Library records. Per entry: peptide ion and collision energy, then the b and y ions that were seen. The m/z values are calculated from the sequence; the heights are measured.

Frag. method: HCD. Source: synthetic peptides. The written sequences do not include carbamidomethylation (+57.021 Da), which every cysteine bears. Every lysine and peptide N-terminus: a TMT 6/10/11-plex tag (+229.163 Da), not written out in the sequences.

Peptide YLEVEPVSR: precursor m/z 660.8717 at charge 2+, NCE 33
175.119(38%) (y1);262.151(4%) (y2);393.234(33%) (b1);458.272(74%) (y4);506.318(18%) (b2);587.315(4%) (y5);635.360(40%) (b3);686.383(23%) (y6);
734.429(31%) (b4);815.426(18%) (y7);863.471(100%) (b5);928.510(41%) (y8);1059.592(16%) (b7);1146.624(15%) (b8)

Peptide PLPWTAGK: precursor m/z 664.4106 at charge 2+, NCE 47
327.223(34%) (b1);376.276(39%) (y1);433.297(63%) (y2);440.307(100%) (b2);504.334(51%) (y3);537.360(3%) (b3);605.382(49%) (y4);723.439(8%) (b4);
791.461(15%) (y5);824.487(5%) (b5);888.514(44%) (y6);895.524(2%) (b6);1001.598(3%) (y7)

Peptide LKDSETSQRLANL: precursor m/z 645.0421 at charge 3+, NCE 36
132.102(4%) (y1);246.145(6%) (y2);317.182(1%) (y3);343.254(8%) (b1);350.760(6%) (b2++);401.233(2%) (y7++);408.273(100%) (b3++);451.789(6%) (b4++);
516.310(23%) (b5++);566.834(13%) (b6++);586.367(2%) (y5);610.350(11%) (b7++);674.380(7%) (b8++);714.426(2%) (y6);752.430(3%) (b9++);795.936(10%) (y12++);
801.458(7%) (y7);844.491(3%) (b11++);901.512(2%) (b12++);902.505(11%) (y8);1031.548(2%) (y9);1118.580(23%) (y10);1233.607(3%) (y11)

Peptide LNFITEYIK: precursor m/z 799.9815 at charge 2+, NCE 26
343.254(100%) (b1);376.276(100%) (y1);717.450(100%) (b4);882.513(100%) (y5)

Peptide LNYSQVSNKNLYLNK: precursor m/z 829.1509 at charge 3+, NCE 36
343.254(100%) (b1);376.276(45%) (y1);457.297(28%) (b2);490.319(36%) (y2);603.403(33%) (y3);620.361(13%) (b3);675.929(9%) (y7++);707.393(14%) (b4);
732.951(17%) (y8++);746.930(12%) (b9++);766.466(42%) (y4);776.467(26%) (y9++);803.951(30%) (b10++);835.451(25%) (b5);860.493(14%) (b11++);879.550(21%) (y5);
890.030(9%) (y11++);933.546(13%) (y12++);934.520(20%) (b6);942.025(28%) (b12++);993.593(16%) (y6);998.567(29%) (b13++);1015.078(14%) (y13++);1055.589(12%) (b14++);
1072.099(24%) (y14++);1135.594(18%) (b8)

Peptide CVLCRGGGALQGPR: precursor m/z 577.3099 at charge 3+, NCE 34
175.119(42%) (y1);272.172(24%) (y2);285.672(6%) (y5++);329.193(43%) (y3);390.201(47%) (b1);457.252(31%) (y4);459.746(88%) (b5++);484.773(19%) (y10++);
488.257(16%) (b6++);489.269(87%) (b2);516.768(5%) (b7++);545.278(15%) (b8++);564.788(10%) (y11++);570.336(31%) (y5);580.797(87%) (b9++);602.353(93%) (b3);
621.330(20%) (y12++);637.339(86%) (b10++);641.373(13%) (y6);670.864(36%) (y13++);698.394(22%) (y7);701.368(100%) (b11++);729.879(79%) (b12++);755.416(25%) (y8);
762.384(18%) (b4);778.405(21%) (b13++);812.437(78%) (y9)

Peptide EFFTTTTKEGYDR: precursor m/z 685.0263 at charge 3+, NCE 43
175.119(100%) (y1);290.146(4%) (y2);359.213(72%) (b1);453.209(5%) (y3);498.769(6%) (y6++);506.281(55%) (b2);510.231(41%) (y4);549.293(3%) (y7++);
599.817(3%) (y8++);639.273(6%) (y5);650.341(4%) (y9++);653.350(30%) (b3);707.903(5%) (b8++);754.397(15%) (b4);772.424(5%) (b9++);774.399(6%) (y11++);
847.933(6%) (y12++);855.445(6%) (b5);939.980(6%) (b12++);1097.579(3%) (y7);1299.674(3%) (y9)

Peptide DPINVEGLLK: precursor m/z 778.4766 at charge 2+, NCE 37
345.197(100%) (b1);376.276(37%) (y1);442.250(10%) (b2);489.360(22%) (y2);555.334(13%) (b3);602.444(7%) (y3);606.382(2%) (y9++);659.465(31%) (y4);
669.377(25%) (b4);768.445(12%) (b5);788.508(23%) (y5);887.576(10%) (y6);897.488(11%) (b6);954.509(11%) (b7);1001.619(14%) (y7);1067.593(10%) (b8);
1114.703(2%) (y8);1180.677(5%) (b9);1211.756(26%) (y9)